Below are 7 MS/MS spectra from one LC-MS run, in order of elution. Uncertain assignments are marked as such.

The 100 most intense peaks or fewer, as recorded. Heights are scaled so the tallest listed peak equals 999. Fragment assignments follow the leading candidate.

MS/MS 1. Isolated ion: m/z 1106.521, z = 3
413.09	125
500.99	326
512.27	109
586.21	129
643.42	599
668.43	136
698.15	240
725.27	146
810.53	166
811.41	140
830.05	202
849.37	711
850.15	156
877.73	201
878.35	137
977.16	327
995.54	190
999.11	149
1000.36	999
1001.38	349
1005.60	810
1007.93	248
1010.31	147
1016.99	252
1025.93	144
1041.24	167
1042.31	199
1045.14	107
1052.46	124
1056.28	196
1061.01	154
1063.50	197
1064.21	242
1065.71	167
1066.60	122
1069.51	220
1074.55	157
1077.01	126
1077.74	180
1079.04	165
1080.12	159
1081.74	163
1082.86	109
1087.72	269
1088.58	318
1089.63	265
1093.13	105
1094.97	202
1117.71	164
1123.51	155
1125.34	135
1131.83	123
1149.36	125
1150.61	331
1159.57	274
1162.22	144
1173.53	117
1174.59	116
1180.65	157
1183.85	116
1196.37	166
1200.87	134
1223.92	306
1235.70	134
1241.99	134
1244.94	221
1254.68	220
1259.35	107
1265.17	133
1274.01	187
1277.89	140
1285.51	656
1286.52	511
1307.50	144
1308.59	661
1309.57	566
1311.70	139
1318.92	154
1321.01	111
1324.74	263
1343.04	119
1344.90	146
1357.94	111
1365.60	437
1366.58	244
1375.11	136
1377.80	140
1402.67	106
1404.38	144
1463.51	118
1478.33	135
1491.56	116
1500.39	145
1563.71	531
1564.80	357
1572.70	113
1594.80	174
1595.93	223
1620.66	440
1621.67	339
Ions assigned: y6 at 586.21; y10 at 1000.36; y13 +P(+15.99)GD at 1285.51; y13^2+ at 643.42; y18^2+ at 877.73; y20^2+ +PT at 977.16; y21^2+ +G at 1005.60; y23^2+ +GA at 1069.51; y25^2+ +QG at 1162.22; y27^2+ +GQ at 1254.68; y29^2+ +LQ at 1375.11; b8 at 995.54; b9 +Q at 1123.51; b12 +GGA at 1308.59; b13 +G at 1365.60; b15 +PT at 1563.71; b16 +G at 1620.66; b20^2+ at 1016.99; b23^2+ +P(+15.99)GD at 1159.57; b30^2+ at 1500.39; b20-H2O^2+ at 1007.93; b22-H2O^2+ at 1093.13; b23-H2O^2+ at 1150.61; y17^2+ or b7-H2O at 849.37; y10 iso1 at 1001.38; y13 iso1 at 1286.52; b12 iso1 at 1309.57; b15 iso1 at 1564.80; b16 iso1 at 1621.67
Best hit: (+229.16)-GPQGLQGQQGGAGPTGP(+15.99)P(+15.99)GEP(+15.99)GDP(+15.99)GPM(+15.99)GPIGSR (0.45); alternatively (+229.16)-GPQGLQGQQGGAGPTGP(+15.99)P(+15.99)GEP(+15.99)GDP(+15.99)GP(+15.99)MGPIGSR (0.20)
The doubt is over which residue is modified.

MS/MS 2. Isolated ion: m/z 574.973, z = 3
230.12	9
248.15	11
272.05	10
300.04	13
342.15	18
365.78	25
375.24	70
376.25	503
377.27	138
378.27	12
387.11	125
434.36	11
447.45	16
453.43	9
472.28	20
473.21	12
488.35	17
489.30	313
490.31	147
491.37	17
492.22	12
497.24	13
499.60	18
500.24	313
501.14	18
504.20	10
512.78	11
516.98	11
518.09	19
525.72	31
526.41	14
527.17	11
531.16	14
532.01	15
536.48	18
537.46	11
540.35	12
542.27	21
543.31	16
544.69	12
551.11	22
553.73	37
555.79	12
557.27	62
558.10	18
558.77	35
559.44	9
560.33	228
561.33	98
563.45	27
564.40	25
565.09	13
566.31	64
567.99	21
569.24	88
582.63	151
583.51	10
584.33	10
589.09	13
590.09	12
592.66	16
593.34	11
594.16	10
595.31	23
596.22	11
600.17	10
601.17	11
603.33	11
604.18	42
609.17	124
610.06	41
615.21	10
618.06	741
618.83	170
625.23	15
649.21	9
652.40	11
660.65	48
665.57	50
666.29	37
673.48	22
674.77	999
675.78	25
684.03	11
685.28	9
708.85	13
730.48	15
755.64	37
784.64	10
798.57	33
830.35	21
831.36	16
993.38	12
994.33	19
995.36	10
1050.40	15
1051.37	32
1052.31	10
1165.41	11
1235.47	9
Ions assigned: y1 +K(+229.16) at 376.25; y2 +L at 489.30; y3 +A at 560.33; y4 +L at 673.48; y5^2+ +G at 365.78; b8 at 830.35; b10^2+ +YG at 525.72; b11^2+ +L at 582.63; b12^2+ +A at 618.06; b13^2+ +L at 674.77; y2-NH3 at 472.28; y3-H2O at 542.27; b12-NH3^2+ or b12-H2O^2+ at 609.17; p-H2O^3+ at 569.24; y1 iso1 at 377.27; y3 iso1 at 561.33
Best hit: DSHSFQGAYGLALK(+229.16) (0.80)

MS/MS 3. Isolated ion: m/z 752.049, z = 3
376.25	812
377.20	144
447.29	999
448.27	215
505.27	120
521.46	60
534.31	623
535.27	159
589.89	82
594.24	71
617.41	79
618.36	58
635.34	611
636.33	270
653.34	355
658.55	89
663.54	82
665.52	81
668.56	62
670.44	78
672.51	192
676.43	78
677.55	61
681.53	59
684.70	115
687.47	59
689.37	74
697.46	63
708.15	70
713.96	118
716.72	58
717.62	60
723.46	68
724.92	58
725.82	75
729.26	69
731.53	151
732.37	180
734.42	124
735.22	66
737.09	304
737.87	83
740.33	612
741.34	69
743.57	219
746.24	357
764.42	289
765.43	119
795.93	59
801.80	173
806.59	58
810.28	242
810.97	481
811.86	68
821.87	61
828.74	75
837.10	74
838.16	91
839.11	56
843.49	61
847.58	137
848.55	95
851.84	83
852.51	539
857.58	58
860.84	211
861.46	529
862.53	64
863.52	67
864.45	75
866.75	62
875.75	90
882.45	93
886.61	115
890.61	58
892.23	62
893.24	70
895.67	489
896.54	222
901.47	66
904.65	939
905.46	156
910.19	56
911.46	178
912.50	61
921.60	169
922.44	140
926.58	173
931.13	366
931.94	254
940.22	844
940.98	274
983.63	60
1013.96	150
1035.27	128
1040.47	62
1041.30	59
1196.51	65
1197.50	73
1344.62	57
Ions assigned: y1 +K(+229.16) at 376.25; y2 +A at 447.29; y3 +S at 534.31; y4 +T at 635.34; y5 +E at 764.42; y6 +F at 911.46; y16^2+ at 1035.27; b8 at 863.52; b11 +GFE at 1196.51; b12^2+ +F at 672.51; b14^2+ +FE at 810.28; b15^2+ +T at 860.84; b16^2+ +S at 904.65; b17^2+ +A at 940.22; y4-H2O at 617.41; b11-H2O^2+ at 589.89; b12-H2O^2+ at 663.54; b15-H2O^2+ at 851.84; b17-H2O^2+ at 931.13; y1 iso1 at 377.20; y2 iso1 at 448.27; y3 iso1 at 535.27; y4 iso1 at 636.33; y5 iso1 at 765.43; y6 iso1 at 912.50
Best hit: GQHLGEQLGFEFFETSAK(+229.16) (0.99)

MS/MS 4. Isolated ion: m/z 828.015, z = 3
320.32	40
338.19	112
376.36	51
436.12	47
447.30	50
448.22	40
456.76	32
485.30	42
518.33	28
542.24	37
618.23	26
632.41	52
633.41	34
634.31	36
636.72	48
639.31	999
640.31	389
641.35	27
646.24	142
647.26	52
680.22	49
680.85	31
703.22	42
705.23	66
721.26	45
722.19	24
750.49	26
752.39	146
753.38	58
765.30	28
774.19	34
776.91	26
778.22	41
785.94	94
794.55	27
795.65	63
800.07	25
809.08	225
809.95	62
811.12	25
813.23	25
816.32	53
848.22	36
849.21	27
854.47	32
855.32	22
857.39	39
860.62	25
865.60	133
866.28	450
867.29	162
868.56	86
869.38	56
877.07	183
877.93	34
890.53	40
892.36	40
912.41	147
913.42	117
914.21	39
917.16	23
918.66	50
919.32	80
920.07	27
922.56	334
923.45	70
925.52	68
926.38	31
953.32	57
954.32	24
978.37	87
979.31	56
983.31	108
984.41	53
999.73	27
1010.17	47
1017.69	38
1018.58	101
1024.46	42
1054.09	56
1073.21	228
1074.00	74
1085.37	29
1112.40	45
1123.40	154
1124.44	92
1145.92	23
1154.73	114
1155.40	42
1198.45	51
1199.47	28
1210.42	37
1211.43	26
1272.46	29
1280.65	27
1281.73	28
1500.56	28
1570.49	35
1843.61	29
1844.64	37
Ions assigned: y2 +YR at 338.19; y3 +F at 485.30; y4 +G at 542.24; y5 +P at 639.31; y6 +L at 752.39; y7 +C(+57.02) at 912.41; y8 +A at 983.31; y9 +E at 1112.40; y10 +C(+57.02) at 1272.46; y10^2+ at 636.72; y11^2+ +S at 680.22; y13^2+ +GL at 765.30; y14^2+ +S at 809.08; y15^2+ +Y at 890.53; y16^2+ +G at 919.32; b3 +C(+57.02)DC(+57.02) at 436.12; b5 +PL at 646.24; b6 +G at 703.22; b7 +Y at 866.28; b8 +S at 953.32; b10 +GL at 1123.40; b11 +S at 1210.42; b14 +C(+57.02)EA at 1570.49; b14^2+ at 785.94; b15^2+ +C(+57.02) at 865.60; b16 +L at 1843.61; b16^2+ at 922.56; b19^2+ +PGF at 1073.21; b20^2+ +Y at 1154.73; a5 at 618.23; y5 iso1 at 640.31; b5 iso1 at 647.26; y6 iso1 at 753.38; b7 iso1 at 867.29; b8 iso1 at 954.32; y8 iso1 at 984.41; b10 iso1 at 1124.44; b11 iso1 at 1211.43; b16 iso1 at 1844.64
Best hit: C(+57.02)DC(+57.02)PLGYSGLSC(+57.02)EAC(+57.02)LPGFYR (0.99)

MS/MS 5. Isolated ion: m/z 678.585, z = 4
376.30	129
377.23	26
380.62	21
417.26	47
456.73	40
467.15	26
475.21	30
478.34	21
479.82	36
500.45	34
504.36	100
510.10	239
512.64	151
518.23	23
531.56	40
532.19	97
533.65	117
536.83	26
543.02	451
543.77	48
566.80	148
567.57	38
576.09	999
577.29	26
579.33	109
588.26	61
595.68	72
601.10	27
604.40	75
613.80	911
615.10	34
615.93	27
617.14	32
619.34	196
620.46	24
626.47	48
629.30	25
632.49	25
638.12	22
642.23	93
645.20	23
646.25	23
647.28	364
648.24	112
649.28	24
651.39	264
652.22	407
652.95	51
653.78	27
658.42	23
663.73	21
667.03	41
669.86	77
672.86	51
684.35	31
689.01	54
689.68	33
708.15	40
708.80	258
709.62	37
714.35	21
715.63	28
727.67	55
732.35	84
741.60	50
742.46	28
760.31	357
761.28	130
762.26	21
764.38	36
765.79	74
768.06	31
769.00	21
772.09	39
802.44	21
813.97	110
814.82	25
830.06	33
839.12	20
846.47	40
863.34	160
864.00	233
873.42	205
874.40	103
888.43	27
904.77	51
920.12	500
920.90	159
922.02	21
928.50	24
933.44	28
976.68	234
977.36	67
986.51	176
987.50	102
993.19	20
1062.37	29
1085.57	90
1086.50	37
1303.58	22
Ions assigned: y3 +LER at 417.26; y4 +D at 532.19; y5 +D at 647.28; y6 +L at 760.31; y7 +L at 873.42; y8 +L at 986.51; y9 +V at 1085.57; y11^2+ +C(+57.02)V at 672.86; y15^3+ at 619.34; b10^3+ at 510.10; b11^2+ +V at 813.97; b11^3+ at 543.02; b12^2+ +V at 863.34; b12^3+ at 576.09; b13^2+ +L at 920.12; b13^3+ at 613.80; b14^2+ +L at 976.68; b14^3+ at 651.39; y5-H2O at 629.30; y12-H2O^2+ at 732.35; y5 iso1 at 648.24; y6 iso1 at 761.28; y7 iso1 at 874.40; y8 iso1 at 987.50; y9 iso1 at 1086.50
Best hit: (+229.16)-SIHC(+57.02)EVC(+57.02)DHC(+57.02)VVLLLDDLER (0.99)

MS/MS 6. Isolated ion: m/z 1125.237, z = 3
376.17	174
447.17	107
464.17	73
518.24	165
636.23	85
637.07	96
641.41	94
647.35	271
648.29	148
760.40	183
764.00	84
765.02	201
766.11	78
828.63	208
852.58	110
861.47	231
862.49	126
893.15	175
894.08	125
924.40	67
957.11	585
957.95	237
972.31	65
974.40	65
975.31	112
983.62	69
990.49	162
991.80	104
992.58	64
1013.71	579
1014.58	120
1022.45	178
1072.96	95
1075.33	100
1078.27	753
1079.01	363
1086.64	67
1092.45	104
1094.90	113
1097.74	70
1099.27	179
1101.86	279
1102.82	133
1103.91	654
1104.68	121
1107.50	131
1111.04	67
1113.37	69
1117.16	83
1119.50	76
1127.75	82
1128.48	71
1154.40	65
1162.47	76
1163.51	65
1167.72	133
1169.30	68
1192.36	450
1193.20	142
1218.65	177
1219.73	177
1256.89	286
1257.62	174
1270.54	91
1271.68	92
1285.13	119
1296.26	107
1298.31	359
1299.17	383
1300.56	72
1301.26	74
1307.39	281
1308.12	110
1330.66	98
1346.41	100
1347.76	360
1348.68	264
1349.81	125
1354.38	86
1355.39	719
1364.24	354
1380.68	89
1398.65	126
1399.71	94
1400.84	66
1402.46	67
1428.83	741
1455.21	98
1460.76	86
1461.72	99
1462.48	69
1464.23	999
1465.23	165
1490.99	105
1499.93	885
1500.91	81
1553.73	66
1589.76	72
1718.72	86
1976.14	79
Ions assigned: y1 +K(+229.16) at 376.17; y2 +A at 447.17; y3 +A at 518.24; y4 +E at 647.35; y5 +I at 760.40; y6 +T at 861.47; y7 +E at 990.49; y9 +VE at 1218.65; y10 +E at 1347.76; y11 +I at 1460.76; y12 +Q(+0.98) at 1589.76; y13 +E at 1718.72; y14^2+ +E at 924.40; y15 +Q at 1976.14; b2 +(+229.16)-SF at 464.17; b6 at 974.40; b8 +TS at 1162.47; b10 +HV at 1398.65; b11^2+ +Q at 764.00; b12^2+ +E at 828.63; b13^2+ +E at 893.15; b14^2+ +Q(+0.98) at 957.11; b15^2+ +I at 1013.71; b16^2+ +E at 1078.27; b17^2+ +V at 1128.48; b18^2+ +E at 1192.36; b19^2+ +E at 1256.89; b21^2+ +TI at 1364.24; b22^2+ +E at 1428.83; b23^2+ +A at 1464.23; b24^2+ +A at 1499.93; y10-NH3 at 1330.66; y17-H2O^2+ at 1097.74; b10-H2O at 1380.68; y6 iso1 at 862.49; b8 iso1 at 1163.51; y10 iso1 at 1348.68; b10 iso1 at 1399.71
Best hit: (+229.16)-SFPSYYTSHVQEEQ(+0.98)IEVEETIEAAK(+229.16) (0.70)

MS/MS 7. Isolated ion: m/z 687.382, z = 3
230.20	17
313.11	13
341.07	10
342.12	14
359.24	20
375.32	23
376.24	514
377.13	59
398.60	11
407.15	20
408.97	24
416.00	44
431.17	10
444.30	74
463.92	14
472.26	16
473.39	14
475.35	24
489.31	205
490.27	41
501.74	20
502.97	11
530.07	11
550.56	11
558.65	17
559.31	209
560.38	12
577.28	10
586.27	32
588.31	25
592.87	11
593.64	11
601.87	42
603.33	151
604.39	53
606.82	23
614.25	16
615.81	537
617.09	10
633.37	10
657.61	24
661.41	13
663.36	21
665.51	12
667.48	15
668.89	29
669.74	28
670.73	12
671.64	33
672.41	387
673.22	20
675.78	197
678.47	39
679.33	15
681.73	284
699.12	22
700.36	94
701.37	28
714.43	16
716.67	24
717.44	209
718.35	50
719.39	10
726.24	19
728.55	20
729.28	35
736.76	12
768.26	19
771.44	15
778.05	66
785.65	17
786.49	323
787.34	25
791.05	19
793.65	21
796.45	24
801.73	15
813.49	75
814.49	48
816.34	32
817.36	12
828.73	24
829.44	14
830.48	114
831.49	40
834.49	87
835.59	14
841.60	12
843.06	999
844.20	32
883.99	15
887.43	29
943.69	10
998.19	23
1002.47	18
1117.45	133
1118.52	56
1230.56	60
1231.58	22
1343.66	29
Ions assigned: y1 +K(+229.16) at 376.24; y2 +L at 489.31; y3 +N at 603.33; y4 +N at 717.44; y5 +L at 830.48; b3 +(+229.16)-DTL at 559.31; b5 +QE at 816.34; b6 +A at 887.43; b8 +N(+0.98)D at 1117.45; b9 +I at 1230.56; b9^2+ at 615.81; b10 +L at 1343.66; b10^2+ at 672.41; b11^2+ +N at 729.28; b12^2+ +N at 786.49; b13^2+ +L at 843.06; y4-NH3 at 700.36; y5-NH3 at 813.49; b9-H2O^2+ at 606.82; b10-H2O^2+ at 663.36; p-H2O^3+ at 681.73; y1 iso1 at 377.13; y2 iso1 at 490.27; b3 iso1 at 560.38; y3 iso1 at 604.39; y4-NH3 iso1 at 701.37; y4 iso1 at 718.35; y5-NH3 iso1 at 814.49; b5 iso1 at 817.36; y5 iso1 at 831.49; b8 iso1 at 1118.52; b9 iso1 at 1231.58
Best hit: (+229.16)-DTLQEAN(+0.98)DILNNLK(+229.16) (0.95)

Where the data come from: The analysed material came from Homo sapiens. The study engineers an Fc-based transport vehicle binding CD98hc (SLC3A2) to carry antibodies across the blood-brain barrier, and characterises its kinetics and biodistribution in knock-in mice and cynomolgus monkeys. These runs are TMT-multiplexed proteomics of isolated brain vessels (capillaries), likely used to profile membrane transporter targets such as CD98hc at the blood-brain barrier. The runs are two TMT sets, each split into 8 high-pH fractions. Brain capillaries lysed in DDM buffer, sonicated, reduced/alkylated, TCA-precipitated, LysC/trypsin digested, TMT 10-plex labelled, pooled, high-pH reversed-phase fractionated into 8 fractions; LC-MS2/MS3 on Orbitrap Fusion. The enzyme used for digestion was trypsin. Peptides were fragmented with CID and the spectra were recorded on Orbitrap Fusion. Fragment m/z values are accurate only to about 0.5.